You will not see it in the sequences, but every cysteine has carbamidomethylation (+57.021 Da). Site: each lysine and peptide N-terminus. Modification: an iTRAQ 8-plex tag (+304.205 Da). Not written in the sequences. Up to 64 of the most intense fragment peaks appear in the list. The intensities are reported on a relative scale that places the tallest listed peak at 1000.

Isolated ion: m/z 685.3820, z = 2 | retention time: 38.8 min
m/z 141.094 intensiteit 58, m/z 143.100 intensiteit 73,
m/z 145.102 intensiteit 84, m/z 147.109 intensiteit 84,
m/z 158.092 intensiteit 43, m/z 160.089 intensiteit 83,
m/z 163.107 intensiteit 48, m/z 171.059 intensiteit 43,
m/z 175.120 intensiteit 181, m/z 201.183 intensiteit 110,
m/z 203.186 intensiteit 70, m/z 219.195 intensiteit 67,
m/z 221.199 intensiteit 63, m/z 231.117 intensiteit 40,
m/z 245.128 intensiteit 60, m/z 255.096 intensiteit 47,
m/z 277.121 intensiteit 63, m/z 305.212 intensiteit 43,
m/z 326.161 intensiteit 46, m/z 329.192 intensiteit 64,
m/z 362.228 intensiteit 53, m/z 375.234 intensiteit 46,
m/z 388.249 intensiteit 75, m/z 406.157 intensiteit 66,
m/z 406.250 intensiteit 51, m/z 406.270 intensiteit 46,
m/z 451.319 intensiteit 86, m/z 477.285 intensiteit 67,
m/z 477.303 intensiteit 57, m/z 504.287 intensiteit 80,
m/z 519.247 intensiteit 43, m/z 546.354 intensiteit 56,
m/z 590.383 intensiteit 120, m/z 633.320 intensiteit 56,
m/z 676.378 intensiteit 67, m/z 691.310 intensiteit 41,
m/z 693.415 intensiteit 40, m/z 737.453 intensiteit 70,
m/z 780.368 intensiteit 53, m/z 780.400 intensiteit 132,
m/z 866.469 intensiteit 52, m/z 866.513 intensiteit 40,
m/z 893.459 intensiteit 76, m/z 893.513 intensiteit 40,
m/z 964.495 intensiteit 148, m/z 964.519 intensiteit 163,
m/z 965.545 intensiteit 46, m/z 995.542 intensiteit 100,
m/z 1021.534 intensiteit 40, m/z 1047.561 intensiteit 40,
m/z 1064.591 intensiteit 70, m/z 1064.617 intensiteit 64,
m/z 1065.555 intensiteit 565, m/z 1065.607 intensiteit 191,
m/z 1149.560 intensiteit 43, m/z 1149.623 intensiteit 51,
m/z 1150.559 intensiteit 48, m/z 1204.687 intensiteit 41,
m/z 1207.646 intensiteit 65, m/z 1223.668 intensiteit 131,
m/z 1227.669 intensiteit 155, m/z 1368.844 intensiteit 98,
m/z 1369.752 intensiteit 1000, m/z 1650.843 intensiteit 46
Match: TALFEEISR
Estimated confidence: 0.99
Mods: only the fixed ones
Chemical formula: C54[13C]7H100N15[15N]O19
Explained intensity: 22%
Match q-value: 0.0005
Source protein: Structural maintenance of chromosomes protein 1A (Smc1a, Q9CU62)
Organism: Mus musculus
Assignments:
158.092 y1-NH3
175.120 y1
245.128 y2-NH3
305.212 intact tag
375.234 y3
477.303 b2
504.287 y4
519.247 LFEE internal
590.383 b3
633.320 y5
676.378 parent-H2O^2
737.453 b4
780.400 y6
893.459 y7
964.519 y8
995.542 b6

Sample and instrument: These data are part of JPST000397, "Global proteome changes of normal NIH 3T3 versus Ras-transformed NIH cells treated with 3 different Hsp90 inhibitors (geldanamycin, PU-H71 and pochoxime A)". The biological material was derived from Mus musculus. Sample conditions: material: cultured fibroblast cells; time: 24 h treatment; medium: DMEM with 10% fetal bovine serum; mixed in run: normal NIH-3T3 and Ras-transformed NIH-3T3 cells treated with vehicle (DMSO), geldanamycin, PU-H71 or pochoxime A. Peptides were generated by digestion with trypsin. Instrument = TripleTOF 5600.